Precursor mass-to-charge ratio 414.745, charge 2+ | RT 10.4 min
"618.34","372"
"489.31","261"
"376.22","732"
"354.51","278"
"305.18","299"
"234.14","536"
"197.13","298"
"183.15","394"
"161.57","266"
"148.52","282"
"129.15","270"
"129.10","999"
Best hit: PIEIAASK, probability 99%
Mods: none; Calculated monoisotopic mass: 827.4753 Da; Matched intensity: 72%; Bonds covered: 5 of 7; Protein match: HU family DNA-binding protein (CPZ25_009200, A0A4P9C9X5); Organism: Eubacterium maltosivorans; Measured neutral mass: 827.475 Da; Specificity: one end was not made by the enzyme; Residues whose order the peaks leave open: P1-I2, S7-K8
Annotation: y1-H2O (129.10), y4 (376.22), y2 (234.14), a2 (183.15), y6 (618.34), y3 (305.18), y5 (489.31)

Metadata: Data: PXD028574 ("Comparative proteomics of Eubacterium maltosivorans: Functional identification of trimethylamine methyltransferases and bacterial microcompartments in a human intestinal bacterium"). This one is from Eubacterium maltosivorans. Recorded for this sample: material: cells; medium: basal medium with 2.5 g/L peptone and 2.5 g/L yeast extract; treatment: betaine; dose: 20 mM; time: late exponential phase. Enzyme: trypsin. Instrument = Orbitrap Exploris 480; fragmentation = HCD.